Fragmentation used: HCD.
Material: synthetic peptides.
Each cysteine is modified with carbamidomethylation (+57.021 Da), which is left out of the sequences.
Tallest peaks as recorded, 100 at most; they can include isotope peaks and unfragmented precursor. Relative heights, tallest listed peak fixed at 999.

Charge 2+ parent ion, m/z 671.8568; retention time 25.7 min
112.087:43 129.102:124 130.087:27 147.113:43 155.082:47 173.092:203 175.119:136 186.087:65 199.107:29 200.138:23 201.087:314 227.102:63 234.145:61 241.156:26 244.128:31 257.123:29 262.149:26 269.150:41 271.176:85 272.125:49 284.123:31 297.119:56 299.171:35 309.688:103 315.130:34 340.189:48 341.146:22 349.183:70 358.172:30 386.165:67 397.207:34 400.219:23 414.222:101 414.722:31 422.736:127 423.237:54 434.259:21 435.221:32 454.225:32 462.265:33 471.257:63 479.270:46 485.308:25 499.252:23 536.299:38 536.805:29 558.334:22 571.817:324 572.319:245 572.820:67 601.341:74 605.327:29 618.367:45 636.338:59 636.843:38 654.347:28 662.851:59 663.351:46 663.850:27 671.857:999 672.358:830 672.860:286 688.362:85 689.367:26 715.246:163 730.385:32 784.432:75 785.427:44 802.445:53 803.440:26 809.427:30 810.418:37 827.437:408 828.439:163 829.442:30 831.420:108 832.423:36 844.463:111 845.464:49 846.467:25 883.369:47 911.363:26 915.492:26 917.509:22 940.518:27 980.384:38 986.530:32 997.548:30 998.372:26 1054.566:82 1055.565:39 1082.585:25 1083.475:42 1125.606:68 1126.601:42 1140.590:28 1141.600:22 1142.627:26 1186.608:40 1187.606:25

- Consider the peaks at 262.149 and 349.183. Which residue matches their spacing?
  The peaks are 87.034 apart, matching serine (S) with residue mass 87.032.

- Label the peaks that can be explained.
  175.119 y1 +R; 262.149 y2 +S; 349.183 y3 +S; 618.367 y5 +LR; 844.463 y7 +PE; 422.736 y7++; 536.299 y10++ +GGL; 1142.627 y11 +A; 571.817 y11++; 636.338 y12++ +E; 201.087 b2 +AE; 272.125 b3 +A; 386.165 b5 +GG; 499.252 b6 +L; 601.341 y5-NH3; 730.385 y6-NH3; 827.437 y7-NH3; 414.222 y7-NH3++; 940.518 y8-NH3; 997.548 y9-NH3; 1054.566 y10-NH3; 1125.606 y11-NH3; 173.092 a2; 244.128 a3; 358.172 a5; 471.257 a6; 662.851 precursor-H2O++; 671.857 precursor++; 186.087 AGG internal; 199.107 PE-CO internal; 227.102 PE internal; 299.171 AGGL internal; 315.130 EAGG internal; 340.189 LPE internal; 397.207 GLPE internal; 112.087 R-NH3 immonium; 414.722 y7-NH3++ 13C; 423.237 y7++ 13C; 536.805 y10++ 13C; 572.319 y11++ 13C; 572.820 y11++ 13C2; 636.843 y12++ 13C; 663.351 precursor-H2O++ 13C; 663.850 precursor-H2O++ 13C2; 672.358 precursor++ 13C; 672.860 precursor++ 13C2; 828.439 y7-NH3 13C; 829.442 y7-NH3 13C2; 845.464 y7 13C; 846.467 y7 13C2; 1055.565 y10-NH3 13C; 1126.601 y11-NH3 13C

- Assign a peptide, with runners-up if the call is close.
  1. AEAGGLPELRSSR - 99%

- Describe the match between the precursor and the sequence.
  Since the calculated m/z is 671.8573, the error works out to -0.8 ppm.